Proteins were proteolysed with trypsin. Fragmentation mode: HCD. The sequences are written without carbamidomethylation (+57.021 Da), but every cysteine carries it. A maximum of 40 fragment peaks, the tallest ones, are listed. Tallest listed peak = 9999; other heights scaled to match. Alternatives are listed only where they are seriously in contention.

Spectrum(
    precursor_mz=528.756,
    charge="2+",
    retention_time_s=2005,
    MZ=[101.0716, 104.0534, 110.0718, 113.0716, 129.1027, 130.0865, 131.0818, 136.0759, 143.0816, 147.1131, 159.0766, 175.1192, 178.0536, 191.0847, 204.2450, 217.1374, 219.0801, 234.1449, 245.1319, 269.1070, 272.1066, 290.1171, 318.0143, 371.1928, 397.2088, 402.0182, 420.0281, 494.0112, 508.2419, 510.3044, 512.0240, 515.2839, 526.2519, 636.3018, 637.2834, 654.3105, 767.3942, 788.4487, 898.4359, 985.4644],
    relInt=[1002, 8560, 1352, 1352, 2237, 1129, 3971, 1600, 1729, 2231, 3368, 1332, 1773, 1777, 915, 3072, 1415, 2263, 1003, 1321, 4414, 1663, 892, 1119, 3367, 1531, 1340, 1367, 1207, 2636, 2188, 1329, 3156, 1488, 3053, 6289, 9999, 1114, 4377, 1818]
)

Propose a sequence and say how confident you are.
ASMLQEYSK
Estimated confidence: 99%

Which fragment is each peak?
101.0716	immonium Q
104.0534	immonium M
129.1027	y1-H2O
130.0865	y1-NH3
131.0818	a2
136.0759	immonium Y
147.1131	y1
159.0766	b2
191.0847	int. SM-CO
217.1374	int. ML-CO
219.0801	int. SM
234.1449	y2
245.1319	int. ML
272.1066	b3-H2O
290.1171	b3
371.1928	int. LQE
397.2088	y3
508.2419	y4-H2O
526.2519	y4
636.3018	y5-H2O
637.2834	y5-NH3
654.3105	y5
767.3942	y6
898.4359	y7
985.4644	y8

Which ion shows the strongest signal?
That peak, m/z 767.3942, is y6: the last 6 residues (LQEYSK), charge 1+.

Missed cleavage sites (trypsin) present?
No site was missed.